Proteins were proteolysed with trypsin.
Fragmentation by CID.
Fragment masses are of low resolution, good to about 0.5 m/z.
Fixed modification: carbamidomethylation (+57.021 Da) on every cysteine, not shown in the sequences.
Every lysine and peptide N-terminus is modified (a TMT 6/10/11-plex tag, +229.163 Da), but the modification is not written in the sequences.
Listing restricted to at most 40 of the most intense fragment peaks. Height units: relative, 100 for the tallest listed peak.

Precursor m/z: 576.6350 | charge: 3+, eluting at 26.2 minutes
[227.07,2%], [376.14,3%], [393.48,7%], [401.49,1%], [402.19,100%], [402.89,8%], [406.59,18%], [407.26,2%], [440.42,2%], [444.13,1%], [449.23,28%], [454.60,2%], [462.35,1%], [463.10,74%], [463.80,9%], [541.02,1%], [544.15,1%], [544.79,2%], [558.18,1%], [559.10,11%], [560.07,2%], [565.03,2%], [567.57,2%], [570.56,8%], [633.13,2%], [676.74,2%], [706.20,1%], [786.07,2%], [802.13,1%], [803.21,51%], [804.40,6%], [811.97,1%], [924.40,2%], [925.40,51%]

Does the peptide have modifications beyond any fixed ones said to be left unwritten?
Negative.

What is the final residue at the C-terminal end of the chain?
Lysine, symbol K.

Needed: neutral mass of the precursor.
Applying (m/z − 1.00728) × 3 yields 1726.883 Da.

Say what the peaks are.
376.14: y1+ +K, 803.21: y5+, 402.19: y5++, 406.59: b5++, 925.40: b6+ +I, 633.13: b9++ +PEN, 676.74: b10++ +S, 559.10: y3-H2O+, 463.10: y2+ or b6++, 570.56: precursor-H2O+++, 560.07: y3-H2O+ 13C, 804.40: y5+ 13C

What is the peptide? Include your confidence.
HCNNGIPENSK (confidence 99%)

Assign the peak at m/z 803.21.
m/z: 803.21 | Ion: y5+ | Description: the last 5 residues (PENSK), charge 1+

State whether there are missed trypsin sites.
None present.

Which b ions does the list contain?
b5, b6, b9 and b10.

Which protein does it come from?
Protein Niban 2 (Niban2, Q8R1F1), residues 193 to 203.